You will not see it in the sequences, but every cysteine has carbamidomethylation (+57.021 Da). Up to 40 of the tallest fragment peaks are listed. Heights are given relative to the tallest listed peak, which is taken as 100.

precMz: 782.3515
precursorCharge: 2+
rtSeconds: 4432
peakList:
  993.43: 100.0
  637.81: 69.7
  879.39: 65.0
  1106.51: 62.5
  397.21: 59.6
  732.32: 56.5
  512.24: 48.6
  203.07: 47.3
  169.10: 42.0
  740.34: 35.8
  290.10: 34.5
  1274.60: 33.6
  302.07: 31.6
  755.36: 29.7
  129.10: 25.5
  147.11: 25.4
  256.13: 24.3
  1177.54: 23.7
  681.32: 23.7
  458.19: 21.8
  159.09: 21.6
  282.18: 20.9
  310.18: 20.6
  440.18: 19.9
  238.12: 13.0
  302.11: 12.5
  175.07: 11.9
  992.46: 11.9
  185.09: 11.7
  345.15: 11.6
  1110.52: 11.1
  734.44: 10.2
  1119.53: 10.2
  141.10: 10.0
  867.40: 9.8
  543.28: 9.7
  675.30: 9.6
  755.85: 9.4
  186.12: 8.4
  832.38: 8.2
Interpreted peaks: 147.11: y1+ +K, 310.18: y2+ +Y, 397.21: y3+ +S, 512.24: y4+ +N(deam), 675.30: y5+ +Y, 732.32: y6+ +G, 879.39: y7+ +F, 993.43: y8+ +N, 1106.51: y9+ +L, 1177.54: y10+ +A, 1274.60: y11+ +P, 637.81: y11++, 681.32: y12++ +S, 203.07: b2+ +SD, 290.10: b3+ +S, 458.19: b5+ +PA, 832.38: b8+ +LNF, 129.10: y1-H2O+, 440.18: b5-H2O+, 175.07: a2+, 141.10: int PA-CO, 169.10: int PA, 185.09: int SP, 238.12: int SPA-H2O, 256.13: int SPA, 282.18: int PAL
Peptide: SDSPALNFGYN(deam)SYK [99%]
Modified residues: deamidation on N11 | Precursor error: -0.3 ppm | Explained intensity: 80% | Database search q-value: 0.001 | From protein: Small ribosomal subunit protein uS12 (rpsL, A0A3S6QM34) | Residues: 19-32 | Organism: Liquorilactobacillus hordei

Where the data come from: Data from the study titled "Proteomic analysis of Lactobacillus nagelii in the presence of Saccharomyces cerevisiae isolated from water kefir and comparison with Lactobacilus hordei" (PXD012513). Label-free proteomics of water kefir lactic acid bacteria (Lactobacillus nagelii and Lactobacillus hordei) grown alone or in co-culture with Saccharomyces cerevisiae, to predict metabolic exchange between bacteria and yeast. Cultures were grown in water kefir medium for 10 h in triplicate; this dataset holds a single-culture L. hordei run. The sample: organism: Liquorilactobacillus hordei; strain: TMW 1.1822; material: whole culture cells; treatment: none (single culture); time: 10 hour; medium: water kefir medium. Proteins were digested with trypsin. The instrument in this experiment was Q Exactive HF; ions were fragmented by HCD.